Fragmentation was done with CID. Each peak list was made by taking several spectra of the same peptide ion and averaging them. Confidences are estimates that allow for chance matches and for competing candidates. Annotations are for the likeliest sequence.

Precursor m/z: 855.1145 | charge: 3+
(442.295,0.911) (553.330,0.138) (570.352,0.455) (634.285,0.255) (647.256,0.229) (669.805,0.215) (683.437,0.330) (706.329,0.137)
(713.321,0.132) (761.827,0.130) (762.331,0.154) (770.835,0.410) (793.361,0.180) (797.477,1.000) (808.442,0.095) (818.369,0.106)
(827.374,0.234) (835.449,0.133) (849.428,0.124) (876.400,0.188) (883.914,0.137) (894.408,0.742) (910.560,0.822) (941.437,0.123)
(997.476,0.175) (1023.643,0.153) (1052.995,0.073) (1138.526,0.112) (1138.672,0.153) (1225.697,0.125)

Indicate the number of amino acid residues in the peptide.
It contains 23 residues.

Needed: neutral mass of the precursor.
2562.322 Da, which is the difference m/z − 1.00728 multiplied by 3.

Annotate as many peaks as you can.
442.30 [y4], 570.35 [y5], 683.44 [y6], 797.48 [y7], 910.56 [y8], 1023.64 [y9], 1138.67 [y10], 1225.70 [y11], 835.45 [y15++], 706.33 [b6], 793.36 [b7], 894.41 [b8], 1138.53 [b10], 634.29 [b11++], 669.81 [b12++], 713.32 [b13++], 770.84 [b14++], 827.37 [b15++], 883.91 [b16++], 997.48 [b18++], 553.33 [y5-NH3], 876.40 [b8-H2O], 761.83 [b14-H2O++], 818.37 [b15-H2O++], 1053.00 [b19-NH3++], 849.43 [parent-NH3+++], 647.26 [internal PFEASD], 762.33 [b14-H2O++ 13C]

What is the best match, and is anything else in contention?
KYDLDASTPFEASDILNLQPVVK (confidence 99%)

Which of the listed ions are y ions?
y4, y5, y6, y7, y8, y9, y10, y11 and y15.

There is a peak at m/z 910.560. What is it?
Assignment for m/z 910.560: y8, i.e. the last 8 residues (LNLQPVVK), charge 1+.

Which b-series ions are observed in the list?
b6, b7, b8, b10, b11, b12, b13, b14, b15, b16 and b18.